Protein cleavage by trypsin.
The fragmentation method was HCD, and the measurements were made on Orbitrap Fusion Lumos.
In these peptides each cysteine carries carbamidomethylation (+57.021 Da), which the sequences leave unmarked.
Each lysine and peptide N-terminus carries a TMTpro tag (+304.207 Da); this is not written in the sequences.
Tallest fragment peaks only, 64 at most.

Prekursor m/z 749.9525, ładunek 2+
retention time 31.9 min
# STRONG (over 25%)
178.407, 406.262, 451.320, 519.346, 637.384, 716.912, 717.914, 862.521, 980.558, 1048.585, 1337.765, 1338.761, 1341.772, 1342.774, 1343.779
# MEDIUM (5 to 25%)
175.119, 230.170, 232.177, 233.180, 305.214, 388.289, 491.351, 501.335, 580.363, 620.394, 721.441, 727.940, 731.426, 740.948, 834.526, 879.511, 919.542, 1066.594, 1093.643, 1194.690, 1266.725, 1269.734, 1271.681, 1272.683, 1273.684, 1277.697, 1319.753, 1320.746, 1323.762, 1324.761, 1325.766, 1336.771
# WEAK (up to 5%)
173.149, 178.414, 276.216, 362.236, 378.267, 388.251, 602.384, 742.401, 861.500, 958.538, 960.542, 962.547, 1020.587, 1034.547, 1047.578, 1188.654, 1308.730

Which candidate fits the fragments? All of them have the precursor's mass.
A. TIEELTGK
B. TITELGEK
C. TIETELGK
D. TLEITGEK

Option B.

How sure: 99%
Peak assignments:
  637.384 y3+
  862.521 b5+
  980.558 y6+
  406.262 b1+
  451.320 y1+
  1048.585 b7+
  519.346 b2+
  1093.643 y7+
  620.394 b3+
  305.214 tag ion
  919.542 b6+
  879.511 y5+
  740.948 p-H2O++
  580.363 y2+
  731.426 b4-H2O+
  501.335 b2-H2O+
  834.526 a5+
  491.351 a2+
  1020.587 a7+
  378.267 a1+
  602.384 b3-H2O+
  861.500 y5-H2O+
  962.547 y6-H2O+